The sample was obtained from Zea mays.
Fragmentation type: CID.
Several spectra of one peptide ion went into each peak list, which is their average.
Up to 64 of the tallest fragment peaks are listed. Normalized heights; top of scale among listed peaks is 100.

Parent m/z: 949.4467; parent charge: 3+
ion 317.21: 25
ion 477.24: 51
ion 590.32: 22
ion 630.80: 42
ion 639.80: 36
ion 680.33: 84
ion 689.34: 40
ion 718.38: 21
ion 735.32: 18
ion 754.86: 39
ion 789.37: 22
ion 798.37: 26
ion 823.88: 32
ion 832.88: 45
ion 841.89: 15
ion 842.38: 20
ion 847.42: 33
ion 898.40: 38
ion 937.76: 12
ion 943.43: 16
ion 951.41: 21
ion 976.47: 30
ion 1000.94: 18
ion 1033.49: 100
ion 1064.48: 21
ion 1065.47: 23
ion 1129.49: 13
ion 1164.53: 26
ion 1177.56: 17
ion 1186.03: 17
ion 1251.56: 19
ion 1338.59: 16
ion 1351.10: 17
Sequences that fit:
* SGYDDGKDLLLTVMSSMGEEQIC(+57.02)AVK (confidence 0.99)
Mods: carbamidomethylation on C23; Calculated monoisotopic mass: 2845.3184 Da; Intensity explained: 89%; Stretches of unproven order: S1-L9, A24-K26
Annotated peaks: 317.21: y3+, 477.24: y4+, 590.32: y5+, 630.80: b12-H2O++, 639.80: b12++, 680.33: b13-H2O++, 689.34: b13++, 718.38: y6+, 735.32: y13++, 754.86: b14++, 789.37: b15-H2O++, 798.37: b15++, 832.88: b16-H2O++, 841.89: b16++, 842.38: b16++ 13C, 847.42: y7+, 898.40: b17-H2O++, 943.43: p-H2O+++, 951.41: b9+, 976.47: y8+, 1033.49: y9+, 1064.48: b10+, 1065.47: b10+ 13C, 1164.53: y10+, 1177.56: b11+, 1251.56: y11+, 1338.59: y12+